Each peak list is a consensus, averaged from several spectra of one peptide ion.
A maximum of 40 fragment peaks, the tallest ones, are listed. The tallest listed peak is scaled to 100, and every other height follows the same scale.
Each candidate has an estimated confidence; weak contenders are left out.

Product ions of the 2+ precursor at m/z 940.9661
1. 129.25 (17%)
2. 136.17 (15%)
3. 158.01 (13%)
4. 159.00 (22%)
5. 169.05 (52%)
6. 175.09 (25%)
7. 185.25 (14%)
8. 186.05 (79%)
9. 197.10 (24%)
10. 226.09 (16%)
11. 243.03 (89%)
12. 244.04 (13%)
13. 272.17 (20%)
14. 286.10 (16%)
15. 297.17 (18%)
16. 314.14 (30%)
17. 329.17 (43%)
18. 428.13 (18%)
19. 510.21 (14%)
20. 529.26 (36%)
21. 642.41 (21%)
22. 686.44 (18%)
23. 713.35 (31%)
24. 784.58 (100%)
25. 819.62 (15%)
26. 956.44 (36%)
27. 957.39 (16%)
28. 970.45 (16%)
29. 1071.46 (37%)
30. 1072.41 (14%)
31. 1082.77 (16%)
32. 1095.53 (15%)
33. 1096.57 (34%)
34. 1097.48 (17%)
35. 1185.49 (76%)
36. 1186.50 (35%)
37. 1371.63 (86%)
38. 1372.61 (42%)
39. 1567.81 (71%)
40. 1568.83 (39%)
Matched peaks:
m/z 175.09: y1
m/z 272.17: y2
m/z 329.17: y3
m/z 428.13: y4
m/z 529.26: y5
m/z 642.41: y6
m/z 713.35: y7
m/z 956.44: y9
m/z 1071.46: y10
m/z 1185.49: y11
m/z 1371.63: y12
m/z 686.44: y12 2+
m/z 1567.81: y14
m/z 784.58: y14 2+
m/z 186.05: b2
m/z 243.03: b3
m/z 314.14: b4
m/z 510.21: b6
m/z 169.05: b2-NH3
m/z 226.09: b3-NH3
m/z 297.17: b4-NH3
m/z 286.10: a4
m/z 158.01: a2 or y1-NH3
m/z 159.00: Imm-W
m/z 957.39: y9 13C
m/z 1072.41: y10 13C
m/z 1186.50: y11 13C
m/z 1372.61: y12 13C
m/z 1568.83: y14 13C
Match: NAGAPVWNDNEALTVGPR
ID confidence: 0.99
Modified residues: none; Elemental formula: C81H125N25O27; Calculated mass: 1879.9177 Da; Cleavages seen: 14 of 17; Protein: Catalase isozyme 3 (CAT3, P18123); Residues: 22-39; Taxon: Zea mays; Order not shown by the fragments: N1-A2, P5-V6, N10-E11

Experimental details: Source organism: Zea mays. Fragmentation mode: HCD. Fragment m/z values are accurate only to about 0.5.